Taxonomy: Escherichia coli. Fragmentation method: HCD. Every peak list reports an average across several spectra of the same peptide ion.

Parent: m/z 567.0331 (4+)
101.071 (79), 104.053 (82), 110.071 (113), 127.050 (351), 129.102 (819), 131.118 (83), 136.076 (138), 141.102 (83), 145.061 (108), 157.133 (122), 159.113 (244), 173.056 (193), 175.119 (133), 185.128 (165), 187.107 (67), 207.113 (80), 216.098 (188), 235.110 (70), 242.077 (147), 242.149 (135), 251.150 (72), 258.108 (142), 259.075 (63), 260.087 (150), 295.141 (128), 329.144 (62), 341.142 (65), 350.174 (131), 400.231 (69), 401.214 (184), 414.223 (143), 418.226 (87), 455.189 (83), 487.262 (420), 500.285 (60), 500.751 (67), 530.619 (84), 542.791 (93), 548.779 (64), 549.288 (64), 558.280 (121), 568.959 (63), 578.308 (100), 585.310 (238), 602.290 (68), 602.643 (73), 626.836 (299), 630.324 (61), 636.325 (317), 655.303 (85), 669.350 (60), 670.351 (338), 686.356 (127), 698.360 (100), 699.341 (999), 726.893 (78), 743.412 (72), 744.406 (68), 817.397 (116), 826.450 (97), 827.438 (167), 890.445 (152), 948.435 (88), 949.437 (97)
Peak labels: 175.119 (y1 +R) | 400.231 (y4 +PAG) | 487.262 (y5 +S) | 602.290 (y6 +D) | 699.341 (y7 +P) | 350.174 (y7²⁺) | 827.438 (y8 +K) | 414.223 (y8²⁺) | 542.791 (y11²⁺ +GSI) | 578.308 (y12²⁺ +A) | 626.836 (y13²⁺ +P) | 418.226 (y13³⁺) | 670.351 (y14²⁺ +S) | 726.893 (y15²⁺ +I) | 530.619 (y16³⁺ +H) | 568.959 (y17³⁺ +D) | 602.643 (y18³⁺ +T) | 636.325 (y19³⁺ +T) | 669.350 (y20³⁺ +V) | 698.360 (y21³⁺ +S) | 173.056 (b2 +GD) | 260.087 (b3 +S) | 242.077 (b3-H2O) | 341.142 (b4-H2O) | 145.061 (a2) | 159.113 (int SV-CO) | 187.107 (int SV) | 216.098 (int AGS) | 251.150 (int HI) | 455.189 (int TTDH) | 110.071 (immonium H)
Peptide: GDSVTTDHISPAGSIKPDSPAGR (confidence 99%)
Modifications: none; Molecular formula: C94H153N29O36; Protein match: Aconitate hydratase A (acnA, P25516); Residues: 669-691; Organism: Escherichia coli; Order not shown by the fragments: G1-D2, G13-I15, P20-G22